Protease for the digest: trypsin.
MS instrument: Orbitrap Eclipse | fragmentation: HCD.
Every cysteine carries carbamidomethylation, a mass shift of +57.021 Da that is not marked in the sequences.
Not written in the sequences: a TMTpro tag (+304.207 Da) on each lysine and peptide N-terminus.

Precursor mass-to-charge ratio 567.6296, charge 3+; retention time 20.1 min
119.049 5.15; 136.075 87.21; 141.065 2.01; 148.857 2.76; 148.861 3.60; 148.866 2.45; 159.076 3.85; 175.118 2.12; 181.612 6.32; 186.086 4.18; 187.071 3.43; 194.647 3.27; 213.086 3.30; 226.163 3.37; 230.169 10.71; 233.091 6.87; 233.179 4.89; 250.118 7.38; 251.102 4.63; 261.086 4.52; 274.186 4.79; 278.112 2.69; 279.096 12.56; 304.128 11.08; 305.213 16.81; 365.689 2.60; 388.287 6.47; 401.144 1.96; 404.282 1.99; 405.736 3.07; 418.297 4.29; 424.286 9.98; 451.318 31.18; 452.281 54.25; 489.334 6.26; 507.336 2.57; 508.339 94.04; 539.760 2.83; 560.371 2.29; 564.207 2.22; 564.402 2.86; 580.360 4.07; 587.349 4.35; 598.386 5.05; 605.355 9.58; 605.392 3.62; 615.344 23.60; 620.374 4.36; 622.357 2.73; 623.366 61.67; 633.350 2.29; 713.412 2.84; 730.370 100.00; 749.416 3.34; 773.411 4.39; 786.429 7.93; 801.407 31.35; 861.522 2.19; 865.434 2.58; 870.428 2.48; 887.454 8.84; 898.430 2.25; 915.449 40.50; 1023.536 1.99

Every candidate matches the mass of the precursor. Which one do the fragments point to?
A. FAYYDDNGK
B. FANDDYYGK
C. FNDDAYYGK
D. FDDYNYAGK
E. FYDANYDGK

E, which is FYDANYDGK.

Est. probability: 0.99
Assigned peaks: {"y1": 451.318, "y1^2": 226.163, "y2": 508.339, "y3": 623.366, "y4": 786.429, "b1": 452.281, "b2": 615.344, "b3": 730.370, "b4": 801.407, "b5": 915.449, "y3-H2O": 605.355, "b5-NH3": 898.430, "a1": 424.286, "a2": 587.349, "a4": 773.411, "a5": 887.454, "int(DA-CO)": 159.076, "int(AN)": 186.086, "int(DA)": 187.071, "int(NY-CO)": 250.118, "int(YD-CO)": 251.102, "int(NY)": 278.112, "int(YD)": 279.096, "imm Y": 136.075, "tag ion": 305.213}